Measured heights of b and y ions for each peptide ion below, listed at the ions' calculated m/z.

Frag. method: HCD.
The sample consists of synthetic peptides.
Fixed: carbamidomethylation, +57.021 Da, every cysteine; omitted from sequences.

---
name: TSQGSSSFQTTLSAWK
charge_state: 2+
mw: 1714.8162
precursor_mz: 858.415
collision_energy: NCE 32
ms2:
  491.261: 1.00  # y4
  1399.685: 0.87  # y13
  806.441: 0.82  # y7
  1255.632: 0.67  # y11
  333.192: 0.65  # y2
  1168.600: 0.64  # y10
  934.499: 0.61  # y8
  705.393: 0.51  # y6
  1081.568: 0.51  # y9
  604.345: 0.44  # y5
  147.113: 0.41  # y1
  404.229: 0.38  # y3
  1342.664: 0.38  # y12
  189.087: 0.19  # b2
  374.167: 0.16  # b4
  461.199: 0.08  # b5
  548.231: 0.05  # b6
  317.146: 0.04  # b3

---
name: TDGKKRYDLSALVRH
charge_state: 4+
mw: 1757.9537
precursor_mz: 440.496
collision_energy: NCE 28
ms2:
  553.309: 1.00  # y14^3
  411.246: 0.75  # y3
  514.967: 0.58  # y13^3
  618.323: 0.50  # b11^2
  156.077: 0.49  # y1
  524.330: 0.38  # y4
  595.367: 0.25  # y5
  535.302: 0.21  # b14^3
  312.178: 0.19  # y2
  262.669: 0.19  # y4^2
  582.804: 0.16  # b10^2
  217.082: 0.11  # b2
  298.187: 0.09  # y5^2
  674.865: 0.08  # b12^2
  682.399: 0.08  # y6
  539.288: 0.07  # b9^2
  425.233: 0.07  # b7^2
  482.746: 0.07  # b8^2
  495.960: 0.07  # y12^3
  206.127: 0.06  # y3^2
  453.261: 0.05  # y11^3
  341.703: 0.05  # y6^2
  530.293: 0.05  # b5
  388.872: 0.04  # b10^3
  679.389: 0.04  # y11^2
  771.947: 0.03  # y13^2
  795.484: 0.03  # y7
  615.341: 0.03  # y10^2
  412.551: 0.03  # b11^3
  410.563: 0.01  # y10^3
  450.245: 0.01  # b12^3

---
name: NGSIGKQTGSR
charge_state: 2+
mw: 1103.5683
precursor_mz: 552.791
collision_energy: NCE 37
ms2:
  733.395: 1.00  # y7
  548.279: 0.36  # y5
  846.479: 0.30  # y8
  172.072: 0.23  # b2
  259.104: 0.21  # b3
  420.220: 0.20  # y4
  676.374: 0.16  # y6
  495.770: 0.15  # y10^2
  367.201: 0.12  # y7^2
  175.119: 0.12  # y1
  933.511: 0.09  # y9
  319.172: 0.09  # y3
  467.259: 0.08  # y9^2
  423.743: 0.07  # y8^2
  990.533: 0.05  # y10
  338.690: 0.04  # y6^2
  262.151: 0.02  # y2
  685.363: 0.01  # b7

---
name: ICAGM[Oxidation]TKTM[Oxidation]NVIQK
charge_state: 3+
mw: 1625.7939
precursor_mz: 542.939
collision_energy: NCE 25
ms2:
  677.347: 1.00  # y12^2
  757.362: 0.68  # y13^2
  274.122: 0.24  # b2
  641.828: 0.20  # y11^2
  147.113: 0.04  # y1
  345.159: 0.04  # b3
  620.280: 0.03  # b11^2
  275.171: 0.03  # y2
  388.255: 0.02  # y3
  849.450: 0.02  # y7
  539.800: 0.02  # y9^2
  489.276: 0.01  # y8^2
  601.367: 0.01  # y5
  676.822: 0.01  # b12^2
  613.318: 0.01  # y10^2
  740.852: 0.01  # b13^2
  1239.553: 0.01  # b11
  425.229: 0.01  # y7^2
  1078.593: 0.01  # y9
  570.746: 0.01  # b10^2
  549.216: 0.01  # b5
  402.181: 0.01  # b4
  487.324: 0.01  # y4
  513.724: 0.01  # b9^2
  440.207: 0.01  # b8^2

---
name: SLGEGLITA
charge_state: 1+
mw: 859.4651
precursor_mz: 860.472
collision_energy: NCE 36
ms2:
  201.123: 1.00  # b2
  258.145: 1.00  # b3
  444.209: 0.73  # b5
  191.103: 0.55  # y2
  557.293: 0.41  # b6
  387.187: 0.30  # b4
  304.187: 0.11  # y3
  670.377: 0.04  # b7

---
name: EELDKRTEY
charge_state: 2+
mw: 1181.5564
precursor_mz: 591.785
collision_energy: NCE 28
ms2:
  462.743: 1.00  # y7^2
  501.249: 0.99  # b8^2
  696.367: 0.70  # y5
  527.264: 0.61  # y8^2
  259.092: 0.58  # b2
  811.394: 0.55  # y6
  924.479: 0.48  # y7
  568.273: 0.32  # y4
  348.687: 0.23  # y5^2
  182.081: 0.12  # y1
  406.201: 0.10  # y6^2
  487.203: 0.09  # b4
  1001.490: 0.06  # b8
  771.400: 0.06  # b6
  436.727: 0.06  # b7^2
  372.177: 0.05  # b3
  412.171: 0.03  # y3
  872.447: 0.03  # b7
  311.124: 0.02  # y2
  1053.521: 0.02  # y8
  386.203: 0.01  # b6^2
  615.298: 0.01  # b5

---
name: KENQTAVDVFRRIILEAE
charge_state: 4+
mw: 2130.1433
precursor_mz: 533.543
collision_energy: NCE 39
ms2:
  148.060: 1.00  # y1
  638.358: 0.37  # b16^3
  730.417: 0.37  # y12^2
  623.369: 0.21  # y10^2
  765.936: 0.19  # y13^2
  680.883: 0.17  # y11^2
  219.098: 0.16  # y2
  595.344: 0.11  # b15^3
  372.188: 0.07  # b3
  258.145: 0.06  # b2
  482.260: 0.06  # b12^3
  886.427: 0.06  # b8
  662.037: 0.05  # b17^3
  557.649: 0.05  # b14^3
  880.489: 0.05  # y15^2

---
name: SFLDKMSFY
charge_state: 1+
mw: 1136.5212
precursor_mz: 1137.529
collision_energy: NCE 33
ms2:
  235.108: 1.00  # b2
  722.354: 0.95  # b6
  463.219: 0.46  # b4
  809.386: 0.36  # b7
  348.192: 0.30  # b3
  675.317: 0.25  # y5
  591.314: 0.17  # b5
  790.344: 0.13  # y6
  956.455: 0.12  # b8
  329.150: 0.06  # y2
  903.428: 0.06  # y7
  416.182: 0.02  # y3
  547.222: 0.02  # y4
  182.081: 0.01  # y1

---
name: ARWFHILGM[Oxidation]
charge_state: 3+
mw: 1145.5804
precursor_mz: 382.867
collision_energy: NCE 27
ms2:
  349.680: 1.00  # b5^2
  698.352: 0.72  # b5
  406.222: 0.35  # b6^2
  561.293: 0.34  # b4
  491.275: 0.33  # b8^2
  166.053: 0.19  # y1
  414.225: 0.13  # b3
  462.764: 0.11  # b7^2
  228.146: 0.08  # b2
  223.075: 0.06  # y2
  811.436: 0.05  # b6
  207.616: 0.02  # b3^2

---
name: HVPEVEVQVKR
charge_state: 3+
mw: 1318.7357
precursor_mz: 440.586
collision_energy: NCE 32
ms2:
  237.135: 1.00  # b2
  530.341: 0.74  # y4
  542.311: 0.71  # y9^2
  857.520: 0.63  # y7
  629.409: 0.53  # y5
  758.452: 0.47  # y6
  175.119: 0.45  # y1
  986.563: 0.36  # y8
  402.282: 0.32  # y3
  691.341: 0.29  # b6
  463.230: 0.28  # b4
  562.298: 0.23  # b5
  315.208: 0.17  # y5^2
  303.214: 0.15  # y2
  429.264: 0.07  # y7^2
  346.174: 0.07  # b6^2

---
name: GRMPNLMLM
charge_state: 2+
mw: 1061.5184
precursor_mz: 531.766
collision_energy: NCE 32
ms2:
  800.391: 1.00  # b7
  669.350: 0.64  # b6
  150.058: 0.34  # y1
  263.142: 0.31  # y2
  913.475: 0.21  # b8
  556.266: 0.20  # b5
  335.179: 0.09  # b6^2
  400.699: 0.04  # b7^2
  345.170: 0.03  # b3
  457.241: 0.02  # b8^2
  214.130: 0.02  # b2
  278.637: 0.01  # b5^2

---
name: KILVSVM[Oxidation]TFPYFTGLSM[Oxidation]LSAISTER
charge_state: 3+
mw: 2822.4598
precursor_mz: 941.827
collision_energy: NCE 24
ms2:
  763.394: 1.00  # y7
  492.241: 0.79  # y4
  1110.546: 0.68  # y10
  676.362: 0.48  # y6
  876.479: 0.43  # y8
  1035.591: 0.42  # b9
  605.325: 0.32  # y5
  1023.514: 0.26  # y9
  1280.651: 0.25  # y12
  800.926: 0.20  # b14^2
  555.777: 0.17  # y10^2
  1381.699: 0.16  # y13
  405.209: 0.14  # y3
  894.945: 0.13  # y16^2
  454.339: 0.13  # b4
  175.119: 0.13  # y1
  691.353: 0.12  # y13^2
  1295.707: 0.12  # b11
  857.468: 0.11  # b15^2
  1092.521: 0.10  # y19^2
  1223.630: 0.09  # y11
  787.475: 0.09  # b7
  1442.775: 0.09  # b12
  721.891: 0.09  # b12^2
  1166.620: 0.08  # b21^2
  974.502: 0.08  # b17^2
  512.261: 0.08  # y9^2
  900.984: 0.07  # b16^2
  1110.078: 0.07  # b20^2
  1600.844: 0.07  # b14
  304.162: 0.06  # y2
  1713.928: 0.06  # b15
  772.415: 0.06  # b13^2
  968.480: 0.05  # y17^2
  640.829: 0.05  # y12^2
  1031.044: 0.05  # b18^2

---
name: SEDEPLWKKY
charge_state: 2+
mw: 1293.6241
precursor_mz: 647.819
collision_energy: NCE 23
ms2:
  834.487: 1.00  # y6
  182.081: 0.73  # y1
  1078.557: 0.50  # y8
  539.782: 0.46  # y8^2
  332.109: 0.45  # b3
  217.082: 0.42  # b2
  461.151: 0.40  # b4
  857.368: 0.37  # b7
  557.282: 0.36  # b9^2
  310.176: 0.26  # y2
  963.530: 0.20  # y7
  482.269: 0.20  # y7^2
  438.271: 0.19  # y3
  624.350: 0.17  # y4
  1113.557: 0.15  # b9
  985.463: 0.10  # b8
  671.288: 0.09  # b6
  604.303: 0.08  # y9^2

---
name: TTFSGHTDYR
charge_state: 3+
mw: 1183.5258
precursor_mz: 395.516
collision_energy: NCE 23
ms2:
  491.723: 1.00  # y8^2
  338.182: 0.39  # y2
  418.188: 0.27  # y7^2
  542.246: 0.25  # y9^2
  203.103: 0.21  # b2
  374.672: 0.10  # y6^2
  554.257: 0.08  # y4
  346.162: 0.06  # y5^2
  748.337: 0.05  # y6
  835.369: 0.05  # y7
  453.209: 0.03  # y3
  691.316: 0.02  # y5
  316.145: 0.01  # b6^2
  277.632: 0.01  # y4^2